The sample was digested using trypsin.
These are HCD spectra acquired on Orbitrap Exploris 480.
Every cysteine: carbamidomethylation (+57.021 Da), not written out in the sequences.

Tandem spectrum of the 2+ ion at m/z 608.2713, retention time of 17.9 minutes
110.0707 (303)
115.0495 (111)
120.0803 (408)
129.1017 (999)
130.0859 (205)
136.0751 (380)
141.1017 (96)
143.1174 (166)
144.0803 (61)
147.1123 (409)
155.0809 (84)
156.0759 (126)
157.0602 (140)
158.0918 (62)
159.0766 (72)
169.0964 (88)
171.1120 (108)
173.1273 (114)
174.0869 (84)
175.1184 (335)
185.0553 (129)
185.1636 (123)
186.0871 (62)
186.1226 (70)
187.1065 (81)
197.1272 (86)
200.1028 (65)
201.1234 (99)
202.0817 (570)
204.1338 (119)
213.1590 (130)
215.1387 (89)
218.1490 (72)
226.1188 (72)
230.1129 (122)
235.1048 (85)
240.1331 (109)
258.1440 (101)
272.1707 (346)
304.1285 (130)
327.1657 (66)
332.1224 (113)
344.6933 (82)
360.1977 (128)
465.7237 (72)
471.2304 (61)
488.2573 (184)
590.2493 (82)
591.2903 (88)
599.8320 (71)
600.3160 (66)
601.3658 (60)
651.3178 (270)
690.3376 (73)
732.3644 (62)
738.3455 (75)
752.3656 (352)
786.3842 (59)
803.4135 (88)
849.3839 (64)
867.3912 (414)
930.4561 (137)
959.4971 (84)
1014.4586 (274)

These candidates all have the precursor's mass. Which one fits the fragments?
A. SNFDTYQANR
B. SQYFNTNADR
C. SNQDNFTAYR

Result: A, SNFDTYQANR. The number of matched b and y ions is 8 for A, 1 for B and 3 for C.

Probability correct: 99%
Fragment assignments: y1+ (175.1184), y3+ (360.1977), y4+ (488.2573), y5+ (651.3178), y6+ (752.3656), y7+ (867.3912), y8+ (1014.4586), b2+ (202.0817), y1-NH3+ (158.0918), y4-NH3+ (471.2304), y7-H2O+ (849.3839), b2-NH3+ (185.0553), b3-NH3+ (332.1224), a2+ (174.0869), immonium F (120.0803), immonium Y (136.0751)